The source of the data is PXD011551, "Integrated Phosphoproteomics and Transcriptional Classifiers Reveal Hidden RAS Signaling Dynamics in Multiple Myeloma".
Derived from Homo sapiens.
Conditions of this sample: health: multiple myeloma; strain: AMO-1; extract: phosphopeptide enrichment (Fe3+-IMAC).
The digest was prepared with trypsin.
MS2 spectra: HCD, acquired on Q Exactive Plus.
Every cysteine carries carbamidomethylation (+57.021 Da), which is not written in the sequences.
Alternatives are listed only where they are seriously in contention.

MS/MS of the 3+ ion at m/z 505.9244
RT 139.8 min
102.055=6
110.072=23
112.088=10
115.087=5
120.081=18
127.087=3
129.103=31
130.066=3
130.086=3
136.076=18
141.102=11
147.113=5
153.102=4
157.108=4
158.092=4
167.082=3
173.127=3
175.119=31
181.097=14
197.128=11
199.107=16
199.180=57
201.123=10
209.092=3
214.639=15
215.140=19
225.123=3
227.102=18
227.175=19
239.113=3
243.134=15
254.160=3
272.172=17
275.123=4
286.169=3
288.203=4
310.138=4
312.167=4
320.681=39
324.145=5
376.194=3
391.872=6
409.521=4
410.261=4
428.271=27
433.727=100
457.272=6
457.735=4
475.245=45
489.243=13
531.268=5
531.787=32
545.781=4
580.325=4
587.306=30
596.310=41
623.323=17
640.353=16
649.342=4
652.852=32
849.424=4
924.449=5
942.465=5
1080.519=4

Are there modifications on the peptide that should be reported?
Yes, phosphorylation on T5.

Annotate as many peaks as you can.
102.055,E immonium
112.088,R-NH3 immonium
157.108,y1-H2O
158.092,y1-NH3
175.119,y1
199.107,internal-PE-CO
199.180,a2
209.092,internal-PE-H2O
214.639,y3^2+
215.140,internal-LE-CO
225.123,internal-LE-H2O
227.102,internal-PE
227.175,b2
243.134,internal-LE
254.160,y2-H2O
272.172,y2
312.167,y5-NH3^2+
320.681,y5^2+
376.194,y6-H2O^2+
410.261,y3-H2O
428.271,y3
433.727,y7^2+
475.245,y8-H3PO4^2+
531.787,y9-H3PO4^2+
596.310,y10-H3PO4^2+
623.323,y5-NH3
640.353,y5
652.852,y11-H3PO4^2+
849.424,y7-NH3

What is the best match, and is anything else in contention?
ILELT(+79.97)PEPDRPR
Conf.: near certain
Alternative assignments: none

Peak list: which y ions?
y1, y2, y3, y5 and y7.